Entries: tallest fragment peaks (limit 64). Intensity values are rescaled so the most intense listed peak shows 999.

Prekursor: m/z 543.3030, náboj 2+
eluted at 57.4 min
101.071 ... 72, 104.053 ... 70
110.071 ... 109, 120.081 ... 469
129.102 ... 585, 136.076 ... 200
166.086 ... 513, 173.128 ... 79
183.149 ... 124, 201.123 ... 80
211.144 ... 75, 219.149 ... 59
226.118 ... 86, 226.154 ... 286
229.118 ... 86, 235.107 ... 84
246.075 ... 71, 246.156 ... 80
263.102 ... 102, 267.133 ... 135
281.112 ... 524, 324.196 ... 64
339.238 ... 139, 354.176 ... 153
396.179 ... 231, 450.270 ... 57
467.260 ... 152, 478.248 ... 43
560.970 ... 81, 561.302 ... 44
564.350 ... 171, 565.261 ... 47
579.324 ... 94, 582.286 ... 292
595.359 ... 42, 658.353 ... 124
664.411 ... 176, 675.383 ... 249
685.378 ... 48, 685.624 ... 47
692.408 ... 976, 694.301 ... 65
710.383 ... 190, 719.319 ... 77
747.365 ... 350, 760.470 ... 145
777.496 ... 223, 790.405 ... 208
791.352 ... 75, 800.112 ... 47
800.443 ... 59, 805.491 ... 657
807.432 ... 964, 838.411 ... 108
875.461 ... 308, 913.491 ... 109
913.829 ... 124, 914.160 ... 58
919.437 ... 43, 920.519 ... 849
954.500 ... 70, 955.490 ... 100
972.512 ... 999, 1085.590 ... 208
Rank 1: LPKPQQIDF
Assignment confidence: near certain
Chemical formula: C51H80N12O14; Intensity explained: 66%; Cleavages seen: 7 of 8; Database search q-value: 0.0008; Protein match: Persulfide dioxygenase ETHE1, mitochondrial (ETHE1, O95571); Order taken from the database: P4-Q5
Fragment ions:
101.071 ... 72 Q immonium, 104.053 ... 70 ?
110.071 ... 109 ?, 120.081 ... 469 F immonium
129.102 ... 585 ?, 136.076 ... 200 ?
166.086 ... 513 y1, 173.128 ... 79 ?
183.149 ... 124 a2, 201.123 ... 80 ID-CO internal
211.144 ... 75 b2, 219.149 ... 59 ?
226.118 ... 86 PQ internal, 226.154 ... 286 PK internal
229.118 ... 86 ID internal, 235.107 ... 84 ?
246.075 ... 71 ?, 246.156 ... 80 ?
263.102 ... 102 y2-H2O, 267.133 ... 135 ?
281.112 ... 524 y2, 324.196 ... 64 ?
339.238 ... 139 b3, 354.176 ... 153 PQQ internal
396.179 ... 231 ?, 450.270 ... 57 ?
467.260 ... 152 PQQI internal, 478.248 ... 43 y8-NH3++
560.970 ... 81 ?, 561.302 ... 44 ?
564.350 ... 171 b5, 565.261 ... 47 ?
579.324 ... 94 PKPQQ internal, 582.286 ... 292 PQQID internal
595.359 ... 42 ?, 658.353 ... 124 ?
664.411 ... 176 a6, 675.383 ... 249 b6-NH3
685.378 ... 48 ?, 685.624 ... 47 ?
692.408 ... 976 b6, 694.301 ... 65 ?
710.383 ... 190 ?, 719.319 ... 77 ?
747.365 ... 350 y6, 760.470 ... 145 ?
777.496 ... 223 a7, 790.405 ... 208 ?
791.352 ... 75 ?, 800.112 ... 47 ?
800.443 ... 59 ?, 805.491 ... 657 b7
807.432 ... 964 ?, 838.411 ... 108 ?
875.461 ... 308 y7, 913.491 ... 109 ?
913.829 ... 124 ?, 914.160 ... 58 ?
919.437 ... 43 ?, 920.519 ... 849 b8
954.500 ... 70 y8-H2O, 955.490 ... 100 y8-NH3
972.512 ... 999 y8, 1085.590 ... 208 p

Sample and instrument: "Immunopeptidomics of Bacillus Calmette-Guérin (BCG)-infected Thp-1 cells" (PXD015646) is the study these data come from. Sample conditions: organism: Homo sapiens infected with Mycobacterium bovis BCG; strain: THP-1; material: macrophage-like cells (PMA-differentiated); treatment: infection with BCG-GFP; extract: HLA class I-bound peptides (W6/32 immunoprecipitation); fraction: pooled even HPLC fractions. Undigested sample; no protease applied. Data acquired on Orbitrap Fusion Lumos.